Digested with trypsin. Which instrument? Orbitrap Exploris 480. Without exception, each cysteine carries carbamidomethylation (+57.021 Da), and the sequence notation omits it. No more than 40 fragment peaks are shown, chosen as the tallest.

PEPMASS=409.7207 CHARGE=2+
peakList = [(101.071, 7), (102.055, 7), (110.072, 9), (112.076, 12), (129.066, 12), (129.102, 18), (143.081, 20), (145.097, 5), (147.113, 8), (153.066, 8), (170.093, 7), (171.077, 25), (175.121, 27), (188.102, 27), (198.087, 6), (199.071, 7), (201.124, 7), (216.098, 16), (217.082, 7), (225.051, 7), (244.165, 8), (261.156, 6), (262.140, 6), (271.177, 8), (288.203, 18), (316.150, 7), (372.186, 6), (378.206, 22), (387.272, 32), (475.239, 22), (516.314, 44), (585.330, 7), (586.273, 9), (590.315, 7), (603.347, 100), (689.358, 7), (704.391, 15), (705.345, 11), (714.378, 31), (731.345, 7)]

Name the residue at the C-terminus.
R, arginine.

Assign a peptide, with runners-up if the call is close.
NTSEVLR
Estimated confidence: confident
Other candidates: -

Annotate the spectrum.
102.055 immonium E, 175.121 y(1), 188.102 a(2), 198.087 b(2)-18, 199.071 b(2)-17, 216.098 b(2), 217.082 internal SE, 271.177 y(2)-17, 288.203 y(2), 316.150 internal SEV, 387.272 y(3), 516.314 y(4), 585.330 y(5)-18, 603.347 y(5), 704.391 y(6)